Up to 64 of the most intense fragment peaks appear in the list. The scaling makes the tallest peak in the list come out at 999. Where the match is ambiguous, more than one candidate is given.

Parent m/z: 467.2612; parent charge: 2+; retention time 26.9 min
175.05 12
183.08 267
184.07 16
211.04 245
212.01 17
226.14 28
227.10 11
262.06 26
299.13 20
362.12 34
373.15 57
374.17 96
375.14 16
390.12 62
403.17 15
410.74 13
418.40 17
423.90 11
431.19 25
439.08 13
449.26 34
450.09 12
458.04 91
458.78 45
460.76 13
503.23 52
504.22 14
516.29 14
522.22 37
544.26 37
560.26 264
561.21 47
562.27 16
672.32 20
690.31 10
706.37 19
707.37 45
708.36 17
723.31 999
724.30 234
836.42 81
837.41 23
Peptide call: PLYGLQSR, probability 0.99
Formula: C42H68N12O12
Monoisotopic mass: 932.5080 Da
Error: -0.1 ppm
Intensity explained: 86%
Backbone bonds with an ion: 6 of 7
Measured neutral mass: 932.508 Da
Marked peaks: 262.06 [y2], 390.12 [y3], 503.23 [y4], 560.26 [y5], 723.31 [y6], 362.12 [y6^2], 836.42 [y7], 211.04 [b2], 374.17 [b3], 431.19 [b4], 544.26 [b5], 672.32 [b6], 373.15 [y3-17], 183.08 [a2], 458.04 [precursor-18^2], 375.14 [b3+i], 504.22 [y4+i], 561.21 [y5+i], 724.30 [y6+i], 837.41 [y7+i]

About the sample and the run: Conditions of this sample: run type: standard; material: synthetic tryptic peptide pool. Acquisition details: instrument Orbitrap Fusion ETD, fragmentation CID. Fragment masses are of low resolution, good to about 0.5 m/z. No biological sample was used; the peptides were synthesised.